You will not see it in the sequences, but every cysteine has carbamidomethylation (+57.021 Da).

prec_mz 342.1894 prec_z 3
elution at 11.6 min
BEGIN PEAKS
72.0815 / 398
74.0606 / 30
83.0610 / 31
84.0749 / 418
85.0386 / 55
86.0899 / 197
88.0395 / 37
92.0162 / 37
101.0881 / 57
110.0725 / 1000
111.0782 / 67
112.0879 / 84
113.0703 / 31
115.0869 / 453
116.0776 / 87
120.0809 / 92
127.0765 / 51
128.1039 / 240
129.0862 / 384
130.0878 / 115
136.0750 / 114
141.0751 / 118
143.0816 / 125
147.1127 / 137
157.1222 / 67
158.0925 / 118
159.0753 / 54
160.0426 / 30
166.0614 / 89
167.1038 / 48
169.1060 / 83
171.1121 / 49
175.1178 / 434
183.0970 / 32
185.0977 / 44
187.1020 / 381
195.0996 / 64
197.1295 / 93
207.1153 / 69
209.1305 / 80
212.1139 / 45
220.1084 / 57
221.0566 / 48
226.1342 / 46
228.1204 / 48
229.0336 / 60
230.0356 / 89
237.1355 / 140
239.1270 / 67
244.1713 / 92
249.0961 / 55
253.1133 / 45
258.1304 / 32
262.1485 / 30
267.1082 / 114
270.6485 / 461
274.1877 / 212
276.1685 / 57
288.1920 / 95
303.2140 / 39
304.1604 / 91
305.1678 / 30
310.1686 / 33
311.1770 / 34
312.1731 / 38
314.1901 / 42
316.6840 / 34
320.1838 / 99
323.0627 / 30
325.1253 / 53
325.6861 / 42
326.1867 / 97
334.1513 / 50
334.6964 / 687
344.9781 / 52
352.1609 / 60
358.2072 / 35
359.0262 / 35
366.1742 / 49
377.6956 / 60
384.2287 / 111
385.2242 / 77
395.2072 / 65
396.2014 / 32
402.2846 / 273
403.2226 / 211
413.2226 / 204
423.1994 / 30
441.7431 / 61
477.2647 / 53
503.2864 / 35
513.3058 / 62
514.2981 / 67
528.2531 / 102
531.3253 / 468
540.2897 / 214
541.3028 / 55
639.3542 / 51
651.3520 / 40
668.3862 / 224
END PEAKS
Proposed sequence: AADVHEVRK, 99%
Modified residues: none
Elemental formula: C43H73N15O14
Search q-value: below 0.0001
Source protein: Pyruvate kinase PKM (Pkm, P52480)
Location: 248-256
Neutral mass: 1023.546 Da
Order not shown by the fragments: none
Matched peaks: immonium V = 72.08 | y1^2 = 74.06 | immonium D = 88.04 | immonium H = 110.07 | immonium R-NH3 = 112.09 | a2 = 115.09 | y1-NH3 = 130.09 | b2 = 143.08 | y1 = 147.11 | y2 = 303.21 | y5-H2O^2 = 325.69 | y5-NH3^2 = 326.19 | y5^2 = 334.70 | int. DVH = 352.16 | y6^2 = 384.23 | y3 = 402.28 | int. ADVH = 423.20 | y7^2 = 441.74 | y8^2 = 477.26 | y4-NH3 = 514.30 | y4 = 531.33 | y5-NH3 = 651.35 | y5 = 668.39

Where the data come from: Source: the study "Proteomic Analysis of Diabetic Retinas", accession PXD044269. The sample originates from Mus musculus. Conditions of this sample: strain: C57BL/6J; material: retina; extract: global proteome (no glycan enrichment). Peptides were produced with trypsin as the protease. Instrument: LTQ Orbitrap Velos.